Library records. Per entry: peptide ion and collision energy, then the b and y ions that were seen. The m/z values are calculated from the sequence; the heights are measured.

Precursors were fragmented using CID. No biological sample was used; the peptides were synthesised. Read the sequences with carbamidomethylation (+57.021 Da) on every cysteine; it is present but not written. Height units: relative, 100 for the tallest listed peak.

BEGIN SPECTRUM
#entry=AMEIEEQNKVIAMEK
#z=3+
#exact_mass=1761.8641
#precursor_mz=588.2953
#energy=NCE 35
| mass/charge | rel. int. | assignment |
| :--- | :--- | :--- |
| 203.085 | 5 | b2 |
| 296.162 | 1 | y5++ |
| 332.127 | 5 | b3 |
| 407.196 | 2 | y3 |
| 409.744 | 2 | y7++ |
| 445.212 | 3 | b4 |
| 478.233 | 4 | y4 |
| 530.795 | 3 | y9++ |
| 537.250 | 5 | b9++ |
| 574.254 | 2 | b5 |
| 591.317 | 1 | y5 |
| 595.316 | 3 | y10++ |
| 643.326 | 2 | b11++ |
| 659.837 | 19 | y11++ |
| 690.385 | 3 | y6 |
| 703.297 | 1 | b6 |
| 716.379 | 28 | y12++ |
| 780.901 | 100 | y13++ |
| 831.355 | 1 | b7 |
| 846.421 | 2 | y14++ |
END SPECTRUM

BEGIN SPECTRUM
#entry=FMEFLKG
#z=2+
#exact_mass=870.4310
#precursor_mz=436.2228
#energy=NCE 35
| mass/charge | rel. int. | assignment |
| :--- | :--- | :--- |
| 204.134 | 9 | y2 |
| 279.116 | 26 | b2 |
| 317.218 | 4 | y3 |
| 362.689 | 2 | y6++ |
| 398.707 | 13 | b6++ |
| 408.159 | 10 | b3 |
| 464.287 | 15 | y4 |
| 555.227 | 3 | b4 |
| 593.329 | 100 | y5 |
| 668.311 | 10 | b5 |
| 724.370 | 10 | y6 |
END SPECTRUM

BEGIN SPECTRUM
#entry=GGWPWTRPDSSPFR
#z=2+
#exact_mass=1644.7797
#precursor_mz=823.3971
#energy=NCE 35
| mass/charge | rel. int. | assignment |
| :--- | :--- | :--- |
| 301.130 | 1 | b3 |
| 398.182 | 2 | b4 |
| 403.196 | 2 | y7++ |
| 419.240 | 5 | y3 |
| 481.246 | 1 | y8++ |
| 506.272 | 4 | y4 |
| 584.262 | 2 | b5 |
| 593.304 | 100 | y5 |
| 614.281 | 1 | b11++ |
| 624.810 | 2 | y10++ |
| 673.336 | 17 | y11++ |
| 685.309 | 8 | b6 |
| 708.331 | 2 | y6 |
| 736.341 | 5 | b13++ |
| 766.376 | 5 | y12++ |
| 794.886 | 4 | y13++ |
| 805.384 | 41 | y7 |
| 841.410 | 9 | b7 |
| 961.485 | 2 | y8 |
| 1053.490 | 99 | b9 |
| 1140.522 | 3 | b10 |
| 1227.554 | 5 | b11 |
| 1345.665 | 2 | y11 |
| 1471.675 | 4 | b13 |
END SPECTRUM